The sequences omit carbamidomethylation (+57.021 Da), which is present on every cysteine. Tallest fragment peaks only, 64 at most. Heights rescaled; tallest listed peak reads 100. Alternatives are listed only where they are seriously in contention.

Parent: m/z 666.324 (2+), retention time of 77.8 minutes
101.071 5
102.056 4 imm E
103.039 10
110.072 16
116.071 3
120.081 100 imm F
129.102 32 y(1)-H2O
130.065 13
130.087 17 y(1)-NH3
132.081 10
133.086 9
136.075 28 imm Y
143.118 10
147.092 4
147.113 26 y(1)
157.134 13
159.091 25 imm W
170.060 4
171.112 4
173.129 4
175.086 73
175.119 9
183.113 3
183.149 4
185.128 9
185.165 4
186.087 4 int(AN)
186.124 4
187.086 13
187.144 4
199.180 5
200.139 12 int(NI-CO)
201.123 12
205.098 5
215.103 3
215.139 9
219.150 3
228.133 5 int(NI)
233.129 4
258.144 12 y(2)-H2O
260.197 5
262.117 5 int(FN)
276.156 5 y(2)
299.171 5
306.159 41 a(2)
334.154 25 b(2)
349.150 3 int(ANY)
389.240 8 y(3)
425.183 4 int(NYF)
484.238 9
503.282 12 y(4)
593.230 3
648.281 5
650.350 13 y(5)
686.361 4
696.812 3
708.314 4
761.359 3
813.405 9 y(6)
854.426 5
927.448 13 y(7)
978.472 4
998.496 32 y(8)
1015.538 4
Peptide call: FWANYFNIEK, 99%
Mods: none
Molecular formula: C66H86N14O16
Monoisotopic mass: 1330.6346 Da
Share of listed intensity explained: 57%
Stretches of unproven order: F1-W2

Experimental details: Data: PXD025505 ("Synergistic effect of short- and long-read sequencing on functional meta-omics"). Recorded for this sample: organism: human gut metagenome; material: feces; clinical group: healthy; extract: protein fraction from sequential DNA/RNA/protein extraction, in-gel tryptic digest. Digestion was done with trypsin. Instrument used: Q Exactive HF.